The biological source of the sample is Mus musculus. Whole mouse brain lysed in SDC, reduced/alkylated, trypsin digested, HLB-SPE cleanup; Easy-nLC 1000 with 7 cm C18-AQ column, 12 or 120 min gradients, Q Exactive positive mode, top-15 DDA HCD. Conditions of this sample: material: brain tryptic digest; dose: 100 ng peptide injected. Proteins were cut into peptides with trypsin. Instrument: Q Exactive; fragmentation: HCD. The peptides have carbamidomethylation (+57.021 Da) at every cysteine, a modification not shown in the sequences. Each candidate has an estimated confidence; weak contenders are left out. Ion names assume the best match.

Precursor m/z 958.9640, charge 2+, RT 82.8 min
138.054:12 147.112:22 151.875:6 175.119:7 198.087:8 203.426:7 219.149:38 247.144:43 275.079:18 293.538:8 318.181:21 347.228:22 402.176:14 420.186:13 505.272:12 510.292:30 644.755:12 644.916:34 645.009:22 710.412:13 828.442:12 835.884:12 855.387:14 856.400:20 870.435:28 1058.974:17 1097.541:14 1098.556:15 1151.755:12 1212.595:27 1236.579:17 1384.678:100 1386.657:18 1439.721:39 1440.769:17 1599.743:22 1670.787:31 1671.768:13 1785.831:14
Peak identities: 247.144 is b2, 1439.721 is y13, 219.149 is a2, 1670.787 is y15, 510.292 is y4, 870.435 is y7, 1212.595 is y10, 347.228 is y3, 147.112 is y1, 1599.743 is y14, 318.181 is b3, 275.079 is int CGG, 710.412 is y6
ID: FVACGGLDNICSIYSLK
Estimated confidence: secure
Lower-ranked matches: none in contention
Calculated monoisotopic mass: 1915.9172 Da
Precursor mass error: -2.0 ppm
Explained intensity: 44%
Protein: Guanine nucleotide-binding protein G(I)/G(S)/G(T) subunit beta-2 (Gnb2, P62880)
Residues: 111-127
Organism: Mus musculus
Measured neutral mass: 1915.913 Da
Residues the ladder does not order: F1-V2, G5-L7, D8-I10, S12-I13, S15-L16